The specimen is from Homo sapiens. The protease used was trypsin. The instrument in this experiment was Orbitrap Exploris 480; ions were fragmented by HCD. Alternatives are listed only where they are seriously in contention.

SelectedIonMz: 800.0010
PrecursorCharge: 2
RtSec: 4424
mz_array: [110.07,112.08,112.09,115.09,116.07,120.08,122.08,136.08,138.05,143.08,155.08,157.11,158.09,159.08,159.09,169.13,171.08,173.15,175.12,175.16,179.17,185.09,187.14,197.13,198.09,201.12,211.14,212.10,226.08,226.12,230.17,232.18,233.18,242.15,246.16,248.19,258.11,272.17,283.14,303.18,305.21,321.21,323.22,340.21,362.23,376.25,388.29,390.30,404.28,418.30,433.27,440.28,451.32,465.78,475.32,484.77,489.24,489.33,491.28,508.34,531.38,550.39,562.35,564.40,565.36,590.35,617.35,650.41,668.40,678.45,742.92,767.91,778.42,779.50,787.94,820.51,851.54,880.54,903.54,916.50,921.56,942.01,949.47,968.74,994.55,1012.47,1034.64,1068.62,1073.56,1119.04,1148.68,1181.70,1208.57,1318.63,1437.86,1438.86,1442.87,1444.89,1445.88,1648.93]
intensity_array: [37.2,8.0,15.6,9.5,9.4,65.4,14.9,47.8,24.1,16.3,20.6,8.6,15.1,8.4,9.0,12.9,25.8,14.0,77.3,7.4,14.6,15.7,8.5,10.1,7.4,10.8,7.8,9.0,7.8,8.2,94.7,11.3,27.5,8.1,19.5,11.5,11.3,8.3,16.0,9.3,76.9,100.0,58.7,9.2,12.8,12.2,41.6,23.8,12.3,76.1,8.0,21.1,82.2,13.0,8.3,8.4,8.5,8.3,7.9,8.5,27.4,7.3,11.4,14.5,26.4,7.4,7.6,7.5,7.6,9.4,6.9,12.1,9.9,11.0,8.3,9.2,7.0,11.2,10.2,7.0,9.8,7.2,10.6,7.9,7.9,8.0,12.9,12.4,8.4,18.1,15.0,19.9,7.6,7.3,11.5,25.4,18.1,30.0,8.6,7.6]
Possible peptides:
#1 (tmtpro)-IISTTTLNK(tmtpro), probability 99%
Modifications: a TMTpro tag on the N-terminus and a TMTpro tag on K9 | Theoretical neutral mass: 1597.9900 Da | Precursor error: -1.6 ppm | Explained intensity: 24% | Bonds covered: 7 of 8 | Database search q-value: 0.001 | Protein match: Keratin, type II cytoskeletal 4 (KRT4, P19013) | Position in protein: 510-518 | Neutral mass: 1597.987 Da | Stretches of unproven order: S3-T4
Fragment assignments:
ion	m/z
tag ion	305.21
a1	390.30
b1	418.30
y1	451.32
b2	531.38
y2	565.36
y3	678.45
y4	779.50
b5	820.51
y5	880.54
b6-H2O	903.54
b6	921.56
b7	1034.64
y7	1068.62
b8	1148.68
y8	1181.70